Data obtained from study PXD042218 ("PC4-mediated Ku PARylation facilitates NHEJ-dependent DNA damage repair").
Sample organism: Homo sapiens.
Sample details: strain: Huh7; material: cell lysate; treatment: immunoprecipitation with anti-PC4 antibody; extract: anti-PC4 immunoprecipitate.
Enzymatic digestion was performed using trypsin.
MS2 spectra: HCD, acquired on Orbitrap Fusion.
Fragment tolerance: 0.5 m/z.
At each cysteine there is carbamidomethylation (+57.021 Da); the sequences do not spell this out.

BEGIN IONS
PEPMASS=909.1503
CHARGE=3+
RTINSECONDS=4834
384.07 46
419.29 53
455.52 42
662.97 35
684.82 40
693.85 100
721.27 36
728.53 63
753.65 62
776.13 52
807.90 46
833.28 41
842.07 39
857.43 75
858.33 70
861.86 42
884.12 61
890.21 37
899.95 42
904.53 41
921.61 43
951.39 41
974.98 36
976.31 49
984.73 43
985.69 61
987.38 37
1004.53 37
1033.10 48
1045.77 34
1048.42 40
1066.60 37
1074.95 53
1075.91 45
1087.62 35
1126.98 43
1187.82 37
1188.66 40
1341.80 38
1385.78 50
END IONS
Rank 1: VKNIPSIFNTPEPTTTQEPLVGSQK (confidence 90%)
Modified residues: none
Elemental formula: C121H197N31O40
Calculated mass: 2724.4334 Da
Share of listed intensity explained: 30%
Backbone bonds with an ion: 8 of 24
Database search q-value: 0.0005
Protein: HMG box transcription factor BBX (BBX, Q8WY36)
Taxon: Homo sapiens
Observed mass: 2724.429 Da
Stretches of unproven order: V1-I4, S6-E12, P13-T14, Q17-E18, L20-V21, G22-K25
Assignments: 693.85 = y(13)^2, 857.43 = y(8) or y(16)^2, 728.53 = y(7), 985.69 = y(9), 419.29 = y(4), 1385.78 = y(13), 455.52 = b(4), 1048.42 = b(19)^2, 1187.82 = y(11), 1087.62 = y(20)^2